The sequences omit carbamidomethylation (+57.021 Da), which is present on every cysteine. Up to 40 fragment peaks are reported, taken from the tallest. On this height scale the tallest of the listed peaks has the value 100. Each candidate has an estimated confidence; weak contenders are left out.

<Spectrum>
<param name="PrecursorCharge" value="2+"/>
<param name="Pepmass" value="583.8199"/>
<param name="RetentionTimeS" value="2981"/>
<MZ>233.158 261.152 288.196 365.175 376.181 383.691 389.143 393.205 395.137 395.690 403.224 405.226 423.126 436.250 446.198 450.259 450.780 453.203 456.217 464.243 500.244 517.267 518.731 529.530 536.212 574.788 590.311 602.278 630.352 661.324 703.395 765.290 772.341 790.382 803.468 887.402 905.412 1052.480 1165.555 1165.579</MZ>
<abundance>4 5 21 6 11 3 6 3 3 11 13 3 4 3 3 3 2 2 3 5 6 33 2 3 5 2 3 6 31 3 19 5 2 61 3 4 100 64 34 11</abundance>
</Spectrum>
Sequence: (pyro)-QGVPVLAETAAK, fairly high, 90%
PTMs: cyclisation to pyroglutamate on the N-terminus
Chemical formula: C52H87N13O17
Mass error: -7.7 ppm
Matched intensity: 14%
Residues whose order the peaks leave open: Q1-V3, A7-K12
Ion assignments: 590.311 (y6) | 703.395 (y7) | 450.259 (y9++) | 365.175 (b4) | 464.243 (b5) | 630.352 (b7-H2O) | 436.250 (a5)
Another precursor seems to contribute: IFDCLNDLR (2+), giving 376.181 (b3) | 403.224 (y3) | 517.267 (y4) | 536.212 (b4) | 790.382 (y6)

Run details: Digest: trypsin.